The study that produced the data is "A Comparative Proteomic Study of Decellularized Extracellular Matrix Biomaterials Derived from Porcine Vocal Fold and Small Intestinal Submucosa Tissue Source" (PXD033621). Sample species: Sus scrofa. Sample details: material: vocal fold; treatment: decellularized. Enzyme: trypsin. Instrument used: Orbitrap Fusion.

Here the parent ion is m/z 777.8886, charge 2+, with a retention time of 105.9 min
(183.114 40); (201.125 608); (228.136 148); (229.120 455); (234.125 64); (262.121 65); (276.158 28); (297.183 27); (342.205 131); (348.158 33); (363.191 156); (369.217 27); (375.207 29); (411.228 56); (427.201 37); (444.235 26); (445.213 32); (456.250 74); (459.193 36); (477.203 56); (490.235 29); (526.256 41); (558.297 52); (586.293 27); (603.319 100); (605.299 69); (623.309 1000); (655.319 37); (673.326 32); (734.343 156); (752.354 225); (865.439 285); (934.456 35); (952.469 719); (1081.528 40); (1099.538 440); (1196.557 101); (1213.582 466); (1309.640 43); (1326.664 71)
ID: DLLNFSLEPYSEK
Probability correct: 0.99
Alternative assignments: none found
Modified residues: none; Elemental formula: C71H107N15O24; Intensity explained: 94%; Cleavages seen: 10 of 12; Residues the ladder does not order: D1-L2, E12-K13
Labelled peaks: y5 at 623.309; y8 at 952.469; a2 at 201.125; y10 at 1213.582; b2 at 229.120; y9 at 1099.538; y7 at 865.439; y6 at 752.354; y3 at 363.191; y6-H2O at 734.343; internal LN at 228.136; b3 at 342.205; y10-NH3 at 1196.557; b5 at 603.319; b4 at 456.250; y11 at 1326.664; y5-H2O at 605.299; internal NF at 262.121; internal NF-CO at 234.125; internal EPYS at 477.203; y11-NH3 at 1309.640; y4 at 526.256; y9-H2O at 1081.528; y11-NH3 2+ at 655.319; y8-H2O at 934.456; internal PYS at 348.158; b6-NH3 at 673.326; internal LNF at 375.207; y2 at 276.158; b5-NH3 at 586.293